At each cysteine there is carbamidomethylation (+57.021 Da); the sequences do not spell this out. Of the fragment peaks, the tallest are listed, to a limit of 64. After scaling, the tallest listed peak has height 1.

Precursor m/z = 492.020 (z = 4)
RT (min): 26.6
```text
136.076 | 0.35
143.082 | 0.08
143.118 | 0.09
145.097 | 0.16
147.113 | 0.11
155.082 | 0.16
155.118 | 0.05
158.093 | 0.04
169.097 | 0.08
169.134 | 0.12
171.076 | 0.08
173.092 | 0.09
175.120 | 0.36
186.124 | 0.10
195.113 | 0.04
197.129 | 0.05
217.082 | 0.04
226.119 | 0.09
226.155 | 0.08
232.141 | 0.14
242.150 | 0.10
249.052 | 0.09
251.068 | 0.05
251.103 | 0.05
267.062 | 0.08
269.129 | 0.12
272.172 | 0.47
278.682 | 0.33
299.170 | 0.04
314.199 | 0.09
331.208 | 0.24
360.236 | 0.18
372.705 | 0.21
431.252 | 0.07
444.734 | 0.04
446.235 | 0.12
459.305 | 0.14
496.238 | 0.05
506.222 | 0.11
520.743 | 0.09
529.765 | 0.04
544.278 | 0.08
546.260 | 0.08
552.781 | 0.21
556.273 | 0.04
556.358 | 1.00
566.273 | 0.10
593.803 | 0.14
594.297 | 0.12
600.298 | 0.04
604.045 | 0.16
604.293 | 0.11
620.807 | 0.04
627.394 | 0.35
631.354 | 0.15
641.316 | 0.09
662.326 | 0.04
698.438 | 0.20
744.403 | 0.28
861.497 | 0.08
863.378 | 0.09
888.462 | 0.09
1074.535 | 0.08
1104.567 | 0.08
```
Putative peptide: IKSKTDGGTTDYAAPVKGR - 90%
Chemical formula: C84H141N25O29
Explained intensity: 47%
Observed mass: 1964.051 Da
Ion assignments:
- 136.076: imm. Y
- 143.082: AA internal
- 158.093: y(1)-NH3+
- 169.097: AP internal
- 169.134: PV-CO internal
- 175.120: y(1)+
- 186.124: y(5)+++
- 197.129: PV internal
- 217.082: TD internal
- 232.141: y(2)+
- 278.682: y(5)++
- 314.199: y(6)++
- 360.236: y(3)+
- 431.252: y(8)++
- 459.305: y(4)+
- 552.781: b(11)++
- 556.358: y(5)+
- 627.394: y(6)+
- 698.438: y(7)+
- 861.497: y(8)+
- 1104.567: b(11)+

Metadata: Organism(s): Homo sapiens. Recorded for this sample: material: colon mucosa biopsy (sigmoid); clinical group: ulcerative colitis (non-inflamed tissue); method: nanoLC C18, Q Exactive Plus, positive DDA, label-free. Protease for the digest: trypsin. The peptide ions were fragmented by HCD.